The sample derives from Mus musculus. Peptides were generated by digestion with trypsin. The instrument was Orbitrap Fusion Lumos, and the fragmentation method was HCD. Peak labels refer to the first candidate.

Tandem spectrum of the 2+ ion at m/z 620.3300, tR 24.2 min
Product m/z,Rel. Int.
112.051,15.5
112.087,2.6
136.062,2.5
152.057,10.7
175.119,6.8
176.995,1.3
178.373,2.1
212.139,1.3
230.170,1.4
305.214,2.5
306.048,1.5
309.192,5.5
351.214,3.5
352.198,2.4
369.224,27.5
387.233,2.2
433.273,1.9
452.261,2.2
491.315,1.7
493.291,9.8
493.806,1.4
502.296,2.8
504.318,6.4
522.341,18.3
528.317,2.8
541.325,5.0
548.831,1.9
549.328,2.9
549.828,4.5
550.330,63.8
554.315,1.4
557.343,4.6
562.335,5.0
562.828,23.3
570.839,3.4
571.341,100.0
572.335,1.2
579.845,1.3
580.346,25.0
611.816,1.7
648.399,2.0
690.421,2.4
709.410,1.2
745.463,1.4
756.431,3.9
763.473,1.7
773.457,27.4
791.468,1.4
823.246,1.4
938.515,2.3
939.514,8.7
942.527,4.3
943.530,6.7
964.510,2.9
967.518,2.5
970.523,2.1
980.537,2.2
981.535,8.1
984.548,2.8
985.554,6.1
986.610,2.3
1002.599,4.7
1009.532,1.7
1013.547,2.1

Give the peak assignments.
175.119: y1 +R | 369.224: y3 +PP | 433.273: b1 +[+304.2071]-Q | 690.421: b3 +TR | 351.214: y3-H2O | 352.198: y3-NH3 | 452.261: y4-H3PO4 | 709.410: y6-H3PO4 | 773.457: b4-H3PO4 | 387.233: b4-H3PO4++ | 571.341: p-H3PO4++ | 611.816: p-NH3++ | 112.087: imm. R-NH3 | 305.214: whole tag

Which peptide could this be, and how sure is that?
[+304.2071]-QTRT[+79.9663]PPR - good, 95%

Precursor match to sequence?
By calculation the m/z is 620.3301, which means an error of -0.2 ppm.

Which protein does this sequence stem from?
Zinc finger CCCH domain-containing protein 18 (Zc3h18, Q0P678), residues 670 to 676.